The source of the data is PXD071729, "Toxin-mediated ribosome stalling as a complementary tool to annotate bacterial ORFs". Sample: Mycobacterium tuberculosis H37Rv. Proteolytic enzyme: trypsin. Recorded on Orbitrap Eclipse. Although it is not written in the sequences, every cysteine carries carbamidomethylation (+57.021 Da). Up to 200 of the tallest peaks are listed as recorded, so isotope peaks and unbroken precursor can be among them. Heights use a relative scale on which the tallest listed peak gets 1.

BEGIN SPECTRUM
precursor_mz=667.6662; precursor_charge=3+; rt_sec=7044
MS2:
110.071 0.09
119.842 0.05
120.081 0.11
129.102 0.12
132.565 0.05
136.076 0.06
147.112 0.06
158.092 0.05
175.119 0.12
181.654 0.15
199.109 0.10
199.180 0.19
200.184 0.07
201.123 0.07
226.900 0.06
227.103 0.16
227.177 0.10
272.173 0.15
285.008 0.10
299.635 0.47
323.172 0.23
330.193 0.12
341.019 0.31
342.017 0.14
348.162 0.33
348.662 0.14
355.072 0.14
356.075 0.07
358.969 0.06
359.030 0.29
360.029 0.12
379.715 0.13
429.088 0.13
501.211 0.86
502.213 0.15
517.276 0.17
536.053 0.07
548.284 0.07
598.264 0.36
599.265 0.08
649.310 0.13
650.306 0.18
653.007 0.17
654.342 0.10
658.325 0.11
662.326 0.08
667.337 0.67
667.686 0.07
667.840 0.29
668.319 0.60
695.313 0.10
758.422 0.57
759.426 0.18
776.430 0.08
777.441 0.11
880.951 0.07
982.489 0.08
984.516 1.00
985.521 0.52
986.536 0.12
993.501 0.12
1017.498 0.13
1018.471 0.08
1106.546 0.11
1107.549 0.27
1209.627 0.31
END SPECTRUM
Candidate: HYEAPPPPQPEPLFEPR
Estimated confidence: confident
Mods: none; Chemical formula: C94H133N23O26; Precursor mass error: -1.2 ppm; Matched intensity: 52%; Protein's organism: Mycobacterium tuberculosis; Order not shown by the fragments: H1-A4, P8-Q9, P10-E11, P12-L13, F14-E15
Assigned peaks: 110.07: immonium H, 120.08: immonium F, 136.08: immonium Y, 158.09: y1-NH3, 175.12: y1, 199.11: int(PE-CO), 227.10: int(PE), 272.17: y2, 299.64: b5²⁺, 323.17: int(PPQ), 348.16: b6²⁺, 348.66: b6²⁺+i, 379.72: y6²⁺, 501.21: b4, 502.21: b4+i, 517.28: int(PPPPQ), 548.28: y4, 598.26: b5, 599.27: b5+i, 695.31: b6, 758.42: y6, 759.43: y6+i, 984.52: y8, 985.52: y8+i, 1209.63: y10